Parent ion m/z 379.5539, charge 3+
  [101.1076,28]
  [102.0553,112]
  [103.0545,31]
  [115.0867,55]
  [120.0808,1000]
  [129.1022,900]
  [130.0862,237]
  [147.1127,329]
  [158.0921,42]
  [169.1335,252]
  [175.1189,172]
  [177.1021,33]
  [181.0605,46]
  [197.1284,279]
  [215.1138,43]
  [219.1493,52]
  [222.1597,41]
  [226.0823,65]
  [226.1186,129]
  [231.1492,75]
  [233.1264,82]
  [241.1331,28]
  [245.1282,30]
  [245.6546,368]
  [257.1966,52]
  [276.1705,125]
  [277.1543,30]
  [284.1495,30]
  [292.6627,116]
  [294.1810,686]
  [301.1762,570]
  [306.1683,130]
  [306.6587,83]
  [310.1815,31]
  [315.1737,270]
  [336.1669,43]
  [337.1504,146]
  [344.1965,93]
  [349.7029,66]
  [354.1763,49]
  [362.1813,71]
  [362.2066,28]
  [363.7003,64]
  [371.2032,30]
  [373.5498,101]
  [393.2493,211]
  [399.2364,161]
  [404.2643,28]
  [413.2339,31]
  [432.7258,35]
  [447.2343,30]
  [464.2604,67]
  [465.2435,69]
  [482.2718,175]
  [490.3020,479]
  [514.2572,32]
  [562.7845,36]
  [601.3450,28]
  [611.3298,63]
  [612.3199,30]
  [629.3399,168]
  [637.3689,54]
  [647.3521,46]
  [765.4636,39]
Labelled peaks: y1 +K = 147.11 | y2 +F = 294.18 | y3 +V = 393.25 | y3^2+ = 197.13 | y4 +P = 490.30 | y4^2+ = 245.65 | y5 +F = 637.37 | y6 +K = 765.46 | b5 = 647.35 | y1-H2O = 129.10 | y1-NH3 = 130.09 | y2-H2O = 276.17 | y2-NH3 = 277.15 | b2-H2O = 226.08 | b3-H2O = 354.18 | b4-H2O = 482.27 | b5-H2O = 629.34 | b5-H2O^2+ = 315.17 | b6-H2O^2+ = 363.70 | b7-H2O^2+ = 413.23 | a1 = 102.06 | a3 = 344.20 | prec-H2O^3+ = 373.55 | internal FP = 245.13 | internal KK = 257.20 | internal KKF = 404.26 | imm(K) = 101.11 | imm(F) = 120.08
Sequence: ENKKFPVFK - 0.99
Modifications: none | Chemical formula: C55H85N13O13 | Theoretical neutral mass: 1135.6390 Da | Bond coverage: 6 of 8 | Organism: Homo sapiens | Neutral mass: 1135.640 Da | Residues the ladder does not order: E1-K3

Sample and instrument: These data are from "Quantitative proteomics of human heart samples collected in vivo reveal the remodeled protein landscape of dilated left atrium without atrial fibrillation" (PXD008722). The sample under study is from Homo sapiens. Sample details: material: right atrium biopsy; clinical group: mitral valve regurgitation; fraction: 9. Digested with trypsin. Instrument used: Q Exactive. Fragmentation used: HCD.